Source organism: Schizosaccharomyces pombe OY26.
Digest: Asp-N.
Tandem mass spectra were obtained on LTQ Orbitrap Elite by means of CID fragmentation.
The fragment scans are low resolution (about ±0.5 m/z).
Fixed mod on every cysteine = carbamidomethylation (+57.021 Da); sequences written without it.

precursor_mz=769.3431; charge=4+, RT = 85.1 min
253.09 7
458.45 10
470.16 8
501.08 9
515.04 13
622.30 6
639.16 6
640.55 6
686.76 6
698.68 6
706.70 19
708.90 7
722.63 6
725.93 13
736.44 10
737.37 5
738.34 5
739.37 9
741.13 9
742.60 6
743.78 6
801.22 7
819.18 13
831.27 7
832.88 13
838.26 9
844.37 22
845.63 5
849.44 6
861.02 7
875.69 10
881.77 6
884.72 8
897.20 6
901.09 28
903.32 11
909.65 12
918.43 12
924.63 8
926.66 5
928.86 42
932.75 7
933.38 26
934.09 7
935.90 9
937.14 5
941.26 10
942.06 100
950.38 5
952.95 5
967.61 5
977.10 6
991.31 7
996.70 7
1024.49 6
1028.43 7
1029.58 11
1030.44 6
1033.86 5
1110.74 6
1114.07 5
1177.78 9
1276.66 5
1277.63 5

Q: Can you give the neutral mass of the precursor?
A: The neutral mass is 3073.343 Da, from (m/z − 1.00728) × 4.

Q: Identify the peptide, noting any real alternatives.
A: {"DHPPCEICNSPMNLVRHVSFVDCPGH": 0.99}

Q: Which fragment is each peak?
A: b2 253.09, y4 470.16, b6 736.44, b6 M+1 737.37, y14++ 819.18, b7 849.44, y15-H2O++ 875.69, y15++ 884.72, y8 918.43, y16++ 933.38, b8-H2O 991.31, b17++ 1029.58

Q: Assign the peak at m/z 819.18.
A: At m/z 819.18: y14++, corresponding to the last 14 residues (NLVRHVSFVDCPGH), charge 2+.